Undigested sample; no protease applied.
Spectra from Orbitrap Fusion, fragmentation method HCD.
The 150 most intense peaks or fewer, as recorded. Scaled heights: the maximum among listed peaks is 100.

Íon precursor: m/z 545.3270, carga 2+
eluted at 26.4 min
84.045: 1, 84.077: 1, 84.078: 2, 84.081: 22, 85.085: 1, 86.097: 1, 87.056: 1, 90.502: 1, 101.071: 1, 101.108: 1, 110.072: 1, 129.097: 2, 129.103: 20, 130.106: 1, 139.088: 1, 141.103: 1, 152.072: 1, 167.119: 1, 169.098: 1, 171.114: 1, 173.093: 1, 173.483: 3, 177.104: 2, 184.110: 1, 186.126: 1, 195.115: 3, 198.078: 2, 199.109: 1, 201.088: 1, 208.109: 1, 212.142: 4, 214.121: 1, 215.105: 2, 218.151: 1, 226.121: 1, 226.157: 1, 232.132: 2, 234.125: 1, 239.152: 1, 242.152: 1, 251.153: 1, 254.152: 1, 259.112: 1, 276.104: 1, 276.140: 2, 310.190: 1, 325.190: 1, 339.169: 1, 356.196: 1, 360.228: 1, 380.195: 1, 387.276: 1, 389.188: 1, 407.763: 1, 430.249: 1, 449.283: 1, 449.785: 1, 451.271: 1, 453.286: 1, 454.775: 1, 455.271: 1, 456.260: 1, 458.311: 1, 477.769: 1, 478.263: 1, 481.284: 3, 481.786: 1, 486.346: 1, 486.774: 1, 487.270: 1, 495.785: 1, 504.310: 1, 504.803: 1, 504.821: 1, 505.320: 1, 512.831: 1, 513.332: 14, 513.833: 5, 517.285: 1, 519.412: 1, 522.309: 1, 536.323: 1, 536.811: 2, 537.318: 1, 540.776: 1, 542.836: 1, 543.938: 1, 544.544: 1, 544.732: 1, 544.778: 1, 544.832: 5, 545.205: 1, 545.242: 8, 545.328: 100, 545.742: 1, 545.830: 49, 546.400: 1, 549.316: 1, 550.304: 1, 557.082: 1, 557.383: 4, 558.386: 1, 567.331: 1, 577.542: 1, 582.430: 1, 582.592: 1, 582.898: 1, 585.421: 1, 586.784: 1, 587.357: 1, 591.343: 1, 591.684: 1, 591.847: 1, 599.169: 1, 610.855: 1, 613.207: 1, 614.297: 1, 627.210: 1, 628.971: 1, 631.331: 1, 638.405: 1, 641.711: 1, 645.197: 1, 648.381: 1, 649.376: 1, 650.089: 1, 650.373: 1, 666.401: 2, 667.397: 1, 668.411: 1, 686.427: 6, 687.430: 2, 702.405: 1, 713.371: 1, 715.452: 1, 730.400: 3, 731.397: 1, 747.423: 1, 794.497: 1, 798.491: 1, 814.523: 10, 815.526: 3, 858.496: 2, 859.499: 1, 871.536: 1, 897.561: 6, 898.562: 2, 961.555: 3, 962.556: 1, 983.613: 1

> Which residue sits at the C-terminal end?
The residue is valine (V).

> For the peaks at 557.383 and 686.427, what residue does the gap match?
They sit 129.044 apart, and that matches glutamate (E) (residue mass 129.043).

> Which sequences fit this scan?
KM[+15.9949]KEAVRLV - firm

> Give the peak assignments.
545.328 parent(2+) | 545.830 parent(2+) iso1 | 84.081 imm K-17 | 513.332 parent-64(2+) | 814.523 y7 | 897.561 y8-64 | 686.427 y6 | 513.833 parent-64(2+) iso1 | 557.383 y5 | 212.142 b2-64 | 961.555 y8 | 815.526 y7 iso1 | 481.284 y8(2+) | 898.562 y8-64 iso1 | 687.430 y6 iso1 | 276.140 b2 | 86.097 imm L/I | 84.045 imm E-18 | 387.276 y3 | 558.386 y5 iso1 | 101.108 a1 | 486.346 y4 | 481.786 y8(2+) iso1 | 962.556 y8 iso1 | 85.085 imm K-17 iso1 | 668.411 y6-18 | 407.763 y7(2+) | 430.249 b7(2+) | 449.283 y8-64(2+) | 536.323 parent-18(2+) | 456.260 internal EAVR | 259.112 b2-17 | 449.785 y8-64(2+) iso1

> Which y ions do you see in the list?
y3, y4, y5, y6, y7 and y8.

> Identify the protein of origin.
U3 small nucleolar RNA-associated protein 18 homolog (UTP18, Q9Y5J1), residues 494 to 502.